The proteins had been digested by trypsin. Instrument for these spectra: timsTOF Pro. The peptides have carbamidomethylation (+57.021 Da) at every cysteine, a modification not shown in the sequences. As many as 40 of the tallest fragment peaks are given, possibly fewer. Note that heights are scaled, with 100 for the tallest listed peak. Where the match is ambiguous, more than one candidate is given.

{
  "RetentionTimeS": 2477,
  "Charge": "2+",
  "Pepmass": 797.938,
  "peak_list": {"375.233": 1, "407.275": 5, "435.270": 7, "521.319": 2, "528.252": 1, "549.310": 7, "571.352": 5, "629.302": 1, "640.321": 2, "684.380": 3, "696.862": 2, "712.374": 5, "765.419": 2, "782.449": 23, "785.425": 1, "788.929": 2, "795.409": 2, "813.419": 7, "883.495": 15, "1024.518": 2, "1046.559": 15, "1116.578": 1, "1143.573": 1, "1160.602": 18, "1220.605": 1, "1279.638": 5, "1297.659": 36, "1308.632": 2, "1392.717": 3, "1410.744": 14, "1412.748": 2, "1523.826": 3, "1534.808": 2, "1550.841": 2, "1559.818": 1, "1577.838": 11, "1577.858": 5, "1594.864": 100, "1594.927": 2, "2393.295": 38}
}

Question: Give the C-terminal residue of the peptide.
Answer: R, that is, arginine.

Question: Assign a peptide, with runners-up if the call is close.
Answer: AILHNYTPNPVTVR
Assignment confidence: 99%

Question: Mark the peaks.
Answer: 375.233 -> y3 +TVR | 571.352 -> y5 +PV | 782.449 -> y7 +PN | 883.495 -> y8 +T | 1046.559 -> y9 +Y | 1160.602 -> y10 +N | 1297.659 -> y11 +H | 1410.744 -> y12 +L | 1523.826 -> y13 +I | 435.270 -> b4 | 549.310 -> b5 +N | 712.374 -> b6 +Y | 813.419 -> b7 +T | 1024.518 -> b9 +PN | 765.419 -> y7-NH3 | 1143.573 -> y10-NH3 | 1279.638 -> y11-H2O | 640.321 -> y11-H2O^2 | 795.409 -> b7-H2O | 407.275 -> a4 | 521.319 -> a5 | 684.380 -> a6 | 785.425 -> a7 | 788.929 -> precursor-H2O^2 | 1594.864 -> precursor | 528.252 -> internal LHNY

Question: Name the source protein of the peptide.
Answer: Anaphylatoxin-like domain-containing protein (A0A8C9ZQH0, Sander lucioperca), residues 778 to 791; it is shared, with other genes numbering 4.

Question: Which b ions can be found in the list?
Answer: b4, b5, b6, b7 and b9.

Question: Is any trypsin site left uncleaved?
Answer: None present.

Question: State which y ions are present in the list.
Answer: y3, y5, y7, y8, y9, y10, y11, y12 and y13.